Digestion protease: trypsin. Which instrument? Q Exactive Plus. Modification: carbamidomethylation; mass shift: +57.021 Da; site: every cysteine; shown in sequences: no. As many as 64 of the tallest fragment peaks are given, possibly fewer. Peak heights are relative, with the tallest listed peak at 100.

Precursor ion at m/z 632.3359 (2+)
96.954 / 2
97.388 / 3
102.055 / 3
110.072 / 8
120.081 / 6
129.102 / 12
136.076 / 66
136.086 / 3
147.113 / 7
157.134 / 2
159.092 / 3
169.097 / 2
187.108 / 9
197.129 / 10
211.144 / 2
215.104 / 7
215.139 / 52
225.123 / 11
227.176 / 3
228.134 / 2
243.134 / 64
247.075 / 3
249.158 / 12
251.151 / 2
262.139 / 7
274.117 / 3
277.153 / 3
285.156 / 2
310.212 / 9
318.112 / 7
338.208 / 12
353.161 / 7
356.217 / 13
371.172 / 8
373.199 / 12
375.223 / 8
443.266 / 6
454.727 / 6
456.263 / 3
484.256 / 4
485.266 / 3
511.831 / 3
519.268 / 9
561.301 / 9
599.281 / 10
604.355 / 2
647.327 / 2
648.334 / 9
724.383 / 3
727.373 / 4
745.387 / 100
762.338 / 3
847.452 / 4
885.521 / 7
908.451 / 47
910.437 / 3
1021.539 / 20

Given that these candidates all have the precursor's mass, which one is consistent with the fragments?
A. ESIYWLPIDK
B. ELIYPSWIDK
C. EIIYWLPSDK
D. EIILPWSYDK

B (ELIYPSWIDK). Series b and y, matched ions: 3 for A, 12 for B, 9 for C and 7 for D.

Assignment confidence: 0.99
Annotated peaks:
y1	147.113
y2	262.139
y3	375.223
y4	561.301
y5	648.334
y6	745.387
y6++	373.199
y7	908.451
y7++	454.727
y8	1021.539
b2	243.134
b3	356.217
y1-H2O	129.102
y6-H2O	727.373
b2-H2O	225.123
b3-H2O	338.208
a1	102.055
a2	215.139
int(LI)	227.176
int(IY-CO)	249.158
int(SW)	274.117
int(IY)	277.153
int(PSW-H2O)	353.161
int(PSW)	371.172
int(PSWI)	484.256
int(PSWID)	599.281
Imm-Y	136.076
Imm-W	159.092